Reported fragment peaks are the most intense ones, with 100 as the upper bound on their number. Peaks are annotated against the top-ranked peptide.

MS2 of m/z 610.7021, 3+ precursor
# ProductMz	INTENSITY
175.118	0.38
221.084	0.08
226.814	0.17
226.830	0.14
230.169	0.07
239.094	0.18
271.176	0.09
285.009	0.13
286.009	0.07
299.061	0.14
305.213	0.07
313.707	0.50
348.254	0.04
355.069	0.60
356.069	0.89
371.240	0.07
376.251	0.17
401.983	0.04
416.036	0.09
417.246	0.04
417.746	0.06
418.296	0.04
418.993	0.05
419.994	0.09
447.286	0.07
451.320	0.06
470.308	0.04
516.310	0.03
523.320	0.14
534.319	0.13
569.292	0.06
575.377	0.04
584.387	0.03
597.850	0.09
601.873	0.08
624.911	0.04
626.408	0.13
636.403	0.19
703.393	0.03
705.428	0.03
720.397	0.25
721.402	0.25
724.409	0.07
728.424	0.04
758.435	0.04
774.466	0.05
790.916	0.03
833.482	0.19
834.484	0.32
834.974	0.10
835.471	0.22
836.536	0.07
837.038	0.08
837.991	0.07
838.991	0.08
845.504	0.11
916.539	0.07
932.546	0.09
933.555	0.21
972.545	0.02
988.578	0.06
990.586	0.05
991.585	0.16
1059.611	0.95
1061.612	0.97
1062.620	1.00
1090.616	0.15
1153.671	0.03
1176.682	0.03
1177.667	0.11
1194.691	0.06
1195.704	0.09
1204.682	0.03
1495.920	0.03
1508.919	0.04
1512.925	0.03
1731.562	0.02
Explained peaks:
175.118,y1 +R
371.240,y3 +PV
626.408,y5 +VR
313.707,y5++
1194.691,y11
597.850,y11++
376.251,b1 +[+304.2071]-A
523.320,b2 +F
636.403,b3 +L
990.586,b7
1204.682,b9 +VD
724.409,y6-NH3
1176.682,y11-H2O
1177.667,y11-NH3
348.254,a1
305.213,tag ion
1195.704,y11 M+1
Rank 1: [+304.2071]-AFLPGSLVDVRPVR, very strong
PTMs: a TMTpro tag on the N-terminus
Formula: C78[13C]7H141N21[15N]2O21
Order not shown by the fragments: P4-L7, V8-D9, V10-R11, P12-V13

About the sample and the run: Proteins were proteolysed with trypsin. The instrument in this experiment was Orbitrap Fusion Lumos.